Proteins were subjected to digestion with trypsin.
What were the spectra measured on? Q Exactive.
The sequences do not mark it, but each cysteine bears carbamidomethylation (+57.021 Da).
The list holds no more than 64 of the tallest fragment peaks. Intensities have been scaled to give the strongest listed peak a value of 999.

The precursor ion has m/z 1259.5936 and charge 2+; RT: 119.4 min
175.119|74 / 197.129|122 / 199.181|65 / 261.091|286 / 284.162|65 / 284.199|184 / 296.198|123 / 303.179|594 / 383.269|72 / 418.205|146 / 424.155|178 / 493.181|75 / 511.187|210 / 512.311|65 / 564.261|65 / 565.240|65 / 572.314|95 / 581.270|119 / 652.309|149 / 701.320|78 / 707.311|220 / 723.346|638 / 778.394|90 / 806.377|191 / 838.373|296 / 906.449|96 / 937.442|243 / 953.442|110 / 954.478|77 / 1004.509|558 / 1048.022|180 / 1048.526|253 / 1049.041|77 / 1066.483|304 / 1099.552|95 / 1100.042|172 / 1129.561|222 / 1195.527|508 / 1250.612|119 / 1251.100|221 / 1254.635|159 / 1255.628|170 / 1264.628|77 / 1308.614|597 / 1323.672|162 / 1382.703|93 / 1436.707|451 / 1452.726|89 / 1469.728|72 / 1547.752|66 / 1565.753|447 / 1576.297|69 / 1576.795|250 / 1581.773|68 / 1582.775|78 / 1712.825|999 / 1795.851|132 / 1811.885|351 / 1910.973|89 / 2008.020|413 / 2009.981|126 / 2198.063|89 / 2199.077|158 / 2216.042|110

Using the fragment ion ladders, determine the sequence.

The neutral mass is 2517.173 Da for the 2+ precursor at m/z 1259.5936.

y ladder from the C-terminus, baseline water + proton = 19.018:
y1 175.119: +156.101 = R
y ion 303.179: +128.060 = possibly Q, or A + G (order not shown)
y ion 418.205: +115.026 = D
y ion 581.270: +163.065 = Y
y ion 652.309: +71.039 = A
y ion 723.346: +71.037 = A
y ion 838.373: +115.027 = D
y ion 937.442: +99.069 = V
y ion 1066.483: +129.041 = E
y ion 1195.527: +129.044 = E
y ion 1308.614: +113.087 = L/I
y ion 1436.707: +128.093 = K
y ion 1565.753: +129.046 = E
y ion 1712.825: +147.072 = F
y ion 1811.885: +99.060 = V
y ion 1910.973: +99.088 = V
y ion 2008.020: +97.047 = P
Spacing between the final y ion and MH+: 510.16 = an unassigned stretch

b ladder from the N-terminus, baseline proton = 1.007:
b2 261.091: +260.084 = possibly E + M (order not shown)
b3 424.155: +163.064 = Y
b4 511.187: +87.032 = S
b6 707.311: +196.124 = possibly P + V (order not shown)
b7 806.377: +99.066 = V
b8 953.442: +147.065 = F
b ion 1323.672: +370.230 = an unassigned stretch
b ion 1452.726: +129.054 = E
b ion 1581.773: +129.047 = E
b ion 1795.851: +214.078 = possibly D + V (order not shown)

What the steps support is {260.084}YSPVVFEKLEEVDAAYD{128.060}R; they leave the rest open. Any L could be I.

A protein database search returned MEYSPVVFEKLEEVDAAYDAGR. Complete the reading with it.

260.084 = ME (calculated 260.083)
128.060 = AG (calculated 128.059)
The peptide's calculated mass is 2517.173 Da.

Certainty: very strong, 99%
Fragment matches: 175.119 y1; 197.129 internal PV; 261.091 b2; 284.162 internal SPV; 296.198 internal PVV; 303.179 y3; 418.205 y4; 424.155 b3; 493.181 b4-H2O; 511.187 b4; 572.314 internal PVVFE; 581.270 y5; 652.309 y6; 707.311 b6; 723.346 y7; 806.377 b7; 838.373 y8; 906.449 y16^2; 937.442 y9; 953.442 b8; 1004.509 y18^2; 1048.022 y19^2; 1048.526 y19^2 13C; 1066.483 y10; 1129.561 y20^2; 1195.527 y11; 1308.614 y12; 1323.672 b11; 1436.707 y13; 1452.726 b12; 1547.752 y14-H2O; 1565.753 y14; 1581.773 b13; 1582.775 b13 13C; 1712.825 y15; 1795.851 b15; 1811.885 y16; 1910.973 y17; 2008.020 y18; 2216.042 b19